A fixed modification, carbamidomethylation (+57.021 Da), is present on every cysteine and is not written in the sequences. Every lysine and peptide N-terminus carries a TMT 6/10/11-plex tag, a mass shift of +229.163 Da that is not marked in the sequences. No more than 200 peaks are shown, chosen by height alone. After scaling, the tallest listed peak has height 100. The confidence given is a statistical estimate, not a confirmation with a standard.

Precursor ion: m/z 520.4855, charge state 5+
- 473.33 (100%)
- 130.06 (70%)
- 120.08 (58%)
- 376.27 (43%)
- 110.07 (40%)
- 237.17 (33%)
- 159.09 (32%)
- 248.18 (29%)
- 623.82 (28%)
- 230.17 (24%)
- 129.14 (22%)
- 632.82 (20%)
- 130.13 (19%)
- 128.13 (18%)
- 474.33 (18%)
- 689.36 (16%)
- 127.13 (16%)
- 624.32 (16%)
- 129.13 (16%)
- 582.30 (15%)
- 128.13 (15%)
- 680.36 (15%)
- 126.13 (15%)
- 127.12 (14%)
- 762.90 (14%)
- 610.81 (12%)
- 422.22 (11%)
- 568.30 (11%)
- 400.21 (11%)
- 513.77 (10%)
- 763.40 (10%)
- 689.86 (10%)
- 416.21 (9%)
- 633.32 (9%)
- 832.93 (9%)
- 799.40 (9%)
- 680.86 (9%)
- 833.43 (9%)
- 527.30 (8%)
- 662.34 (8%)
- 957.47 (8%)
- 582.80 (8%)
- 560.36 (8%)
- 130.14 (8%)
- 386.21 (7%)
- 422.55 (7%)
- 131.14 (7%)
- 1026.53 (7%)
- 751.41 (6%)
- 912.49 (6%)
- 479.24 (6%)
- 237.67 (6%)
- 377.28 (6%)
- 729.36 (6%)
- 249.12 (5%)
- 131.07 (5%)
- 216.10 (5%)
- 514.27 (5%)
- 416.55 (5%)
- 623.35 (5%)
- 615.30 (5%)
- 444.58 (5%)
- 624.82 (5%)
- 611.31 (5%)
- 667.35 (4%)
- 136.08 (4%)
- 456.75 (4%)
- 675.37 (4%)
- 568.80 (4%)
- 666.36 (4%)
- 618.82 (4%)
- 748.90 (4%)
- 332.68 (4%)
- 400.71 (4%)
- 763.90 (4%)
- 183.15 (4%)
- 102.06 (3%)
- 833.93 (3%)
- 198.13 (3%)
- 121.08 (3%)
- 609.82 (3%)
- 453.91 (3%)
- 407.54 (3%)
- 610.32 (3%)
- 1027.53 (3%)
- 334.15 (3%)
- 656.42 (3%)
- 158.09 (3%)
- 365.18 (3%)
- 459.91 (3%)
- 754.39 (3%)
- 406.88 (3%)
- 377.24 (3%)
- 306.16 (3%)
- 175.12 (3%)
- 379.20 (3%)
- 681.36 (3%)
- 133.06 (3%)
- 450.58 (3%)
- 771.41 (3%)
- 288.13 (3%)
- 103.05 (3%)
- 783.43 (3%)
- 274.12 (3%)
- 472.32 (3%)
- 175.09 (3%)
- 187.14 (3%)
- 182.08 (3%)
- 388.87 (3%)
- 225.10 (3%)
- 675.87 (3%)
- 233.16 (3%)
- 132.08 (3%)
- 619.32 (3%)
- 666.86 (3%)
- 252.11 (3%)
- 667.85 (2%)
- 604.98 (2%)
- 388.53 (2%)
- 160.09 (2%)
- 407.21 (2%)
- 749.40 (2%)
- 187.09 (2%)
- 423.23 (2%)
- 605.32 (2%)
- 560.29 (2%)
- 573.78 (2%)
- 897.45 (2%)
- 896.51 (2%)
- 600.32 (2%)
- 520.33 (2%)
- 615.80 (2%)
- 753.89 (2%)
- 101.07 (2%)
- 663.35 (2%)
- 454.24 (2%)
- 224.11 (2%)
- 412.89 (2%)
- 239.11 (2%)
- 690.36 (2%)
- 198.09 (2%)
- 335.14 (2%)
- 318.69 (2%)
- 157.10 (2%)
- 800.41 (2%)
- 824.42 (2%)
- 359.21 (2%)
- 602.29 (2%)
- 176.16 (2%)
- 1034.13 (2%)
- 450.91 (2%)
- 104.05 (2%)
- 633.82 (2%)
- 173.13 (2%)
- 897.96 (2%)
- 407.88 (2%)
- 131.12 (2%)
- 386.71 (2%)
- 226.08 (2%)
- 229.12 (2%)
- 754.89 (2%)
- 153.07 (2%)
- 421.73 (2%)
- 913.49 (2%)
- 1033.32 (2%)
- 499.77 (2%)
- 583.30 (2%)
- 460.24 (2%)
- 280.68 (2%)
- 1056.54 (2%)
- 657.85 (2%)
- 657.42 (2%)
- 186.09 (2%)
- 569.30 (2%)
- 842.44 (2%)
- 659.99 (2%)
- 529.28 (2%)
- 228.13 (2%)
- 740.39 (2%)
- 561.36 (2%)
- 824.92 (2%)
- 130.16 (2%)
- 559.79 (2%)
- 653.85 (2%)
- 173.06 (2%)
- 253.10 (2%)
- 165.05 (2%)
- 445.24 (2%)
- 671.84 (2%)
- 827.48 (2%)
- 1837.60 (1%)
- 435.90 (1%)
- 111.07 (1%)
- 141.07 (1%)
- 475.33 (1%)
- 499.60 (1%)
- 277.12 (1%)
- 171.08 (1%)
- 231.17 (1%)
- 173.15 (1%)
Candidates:
- FNGGGHINHTIFWTNLSPK (prob. 99%)
Chemical formula: C115[13C]8H182N30[15N]2O30; Precursor error: +0.1 ppm; Matched intensity: 66%; Protein: Superoxide dismutase [Mn], mitochondrial (Sod2, P09671); Taxon: Mus musculus; Neutral mass: 2597.391 Da; Order not fixed by the main ion series: N2-G4, W13-L16
Annotated peaks:
y2 473.33
imm. F 120.08
y1 376.27
imm. H 110.07
y2(2+) 237.17
imm. W 159.09
b10-18(2+) 623.82
whole tag 230.17
reporter ion 129.14
b10(2+) 632.82
reporter ion 130.13
reporter ion 128.13
y2 13C 474.33
b11(2+) 689.36
reporter ion 127.13
b10-18(2+) 13C 624.32
reporter ion 129.13
b9(2+) 582.30
reporter ion 128.13
b16(3+) 680.36
reporter ion 126.13
reporter ion 127.12
b12(2+) 762.90
b10(3+) 422.22
b6(2+) 400.21
b8(2+) 513.77
b12(2+) 13C 763.40
b11(2+) 13C 689.86
int. TNLS 416.21
b10(2+) 13C 633.32
b6 799.40
b5 662.34
b9(2+) 13C 582.80
y3 560.36
reporter ion 130.14
b10(3+) 13C 422.55
reporter ion 131.14
b8 1026.53
b7 912.49
y2(2+) 13C 237.67
y1 13C 377.28
int. TN 216.10
b8(2+) 13C 514.27
b10-18(2+) 13C2 624.82
b7(2+) 456.75
b6(2+) 13C 400.71
b12(2+) 13C2 763.90
imm. F 13C 121.08
b8 13C 1027.53
int. FW 334.15
y4-17 656.42
b11(3+) 459.91
b12-17(2+) 754.39
b1 377.24
int. FW-28 306.16
a6 771.41
int. WT 288.13
b9(3+) 13C 388.87
int. NH 252.11
b9(3+) 388.53
imm. W 13C 160.09
b4 605.32
b9-17(2+) 573.78
b14-18(2+) 897.45
b12-18(2+) 753.89
b5 13C 663.35
int. NH-28 224.11
int. HT 239.11
b11(2+) 13C2 690.36
int. TN-18 198.09
b6 13C 800.41
b10(2+) 13C2 633.82
b14-18(2+) 13C 897.96
b12-17(2+) 13C 754.89
b7 13C 913.49
b9(2+) 13C2 583.30
b11(3+) 13C 460.24
y3(2+) 280.68
y4-17 13C 657.42
int. IN 228.13
y3 13C 561.36
y18(5+) 445.24
imm. H 13C 111.07
y2 13C2 475.33
whole tag 13C 231.17

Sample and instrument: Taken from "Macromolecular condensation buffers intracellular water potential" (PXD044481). Source species: Mus musculus. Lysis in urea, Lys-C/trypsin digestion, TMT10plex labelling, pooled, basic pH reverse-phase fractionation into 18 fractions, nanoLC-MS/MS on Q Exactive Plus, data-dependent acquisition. Experimental condition: material: primary lung fibroblasts; tmt channels: control, hypoosmotic, hyperosmotic, low temperature, high temperature (duplicates) mixed in one run. Proteolysis was carried out with trypsin. Ions fragmented via HCD.